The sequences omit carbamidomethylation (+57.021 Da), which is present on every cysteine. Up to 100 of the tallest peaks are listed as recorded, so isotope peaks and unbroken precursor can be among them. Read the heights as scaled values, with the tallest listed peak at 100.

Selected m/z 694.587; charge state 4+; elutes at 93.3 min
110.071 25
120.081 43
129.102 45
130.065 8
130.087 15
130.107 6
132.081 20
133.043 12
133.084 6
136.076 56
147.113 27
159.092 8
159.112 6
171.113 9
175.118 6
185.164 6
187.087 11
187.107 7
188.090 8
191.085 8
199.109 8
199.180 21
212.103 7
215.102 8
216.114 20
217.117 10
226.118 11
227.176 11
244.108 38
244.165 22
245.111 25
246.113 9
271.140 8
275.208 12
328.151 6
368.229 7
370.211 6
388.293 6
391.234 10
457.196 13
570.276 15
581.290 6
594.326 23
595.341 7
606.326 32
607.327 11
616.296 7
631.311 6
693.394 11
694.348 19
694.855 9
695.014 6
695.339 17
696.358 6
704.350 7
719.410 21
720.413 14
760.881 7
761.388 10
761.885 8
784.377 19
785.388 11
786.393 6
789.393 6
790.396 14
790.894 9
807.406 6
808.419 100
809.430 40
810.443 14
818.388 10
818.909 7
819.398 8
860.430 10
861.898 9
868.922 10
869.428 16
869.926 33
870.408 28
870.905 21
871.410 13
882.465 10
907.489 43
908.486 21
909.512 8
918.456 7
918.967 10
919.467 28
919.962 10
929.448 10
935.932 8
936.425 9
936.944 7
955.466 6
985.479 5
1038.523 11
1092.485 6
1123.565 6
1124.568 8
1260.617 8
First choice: TPEEIVDPNVDEHSVMTYLSQFPK
Match probability: 0.99
Not ruled out: nothing close
Modifications: none; Cleavages seen: 11 of 23; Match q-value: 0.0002; Protein: Filamin-A (FLNA, P21333); Taxon: Homo sapiens; Residues the ladder does not order: T1-P2, V6-D7, P8-T17, S20-Q21
Ion assignments: 136.076 is immonium Y; 129.102 is y1-H2O+; 120.081 is immonium F; 606.326 is y5+; 147.113 is y1+; 110.071 is immonium H; 244.165 is y2+; 719.410 is y6+; 784.377 is b7+; 570.276 is b5+; 130.087 is y1-NH3+; 720.413 is y6+ isotope; 457.196 is b4+; 607.327 is y5+ isotope; 391.234 is y3+; 882.465 is y7+; 171.113 is a2+; 199.109 is b2+; 328.151 is b3+; 130.107 is y1-H2O+ isotope

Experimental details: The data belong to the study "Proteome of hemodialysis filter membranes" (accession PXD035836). The sample is from Homo sapiens. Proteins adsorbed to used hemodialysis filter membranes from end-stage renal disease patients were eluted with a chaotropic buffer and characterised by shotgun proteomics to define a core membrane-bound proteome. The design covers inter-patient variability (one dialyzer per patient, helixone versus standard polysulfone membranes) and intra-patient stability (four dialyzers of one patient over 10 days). The sample: material: hemodialysis membrane eluate; clinical group: end stage renal disease; treatment: hemodialysis; extract: chaotropic buffer elution; time: day 5; method: Orbitrap Exploris 480 with FAIMS. The digestion used trypsin. Peptides were fragmented with HCD.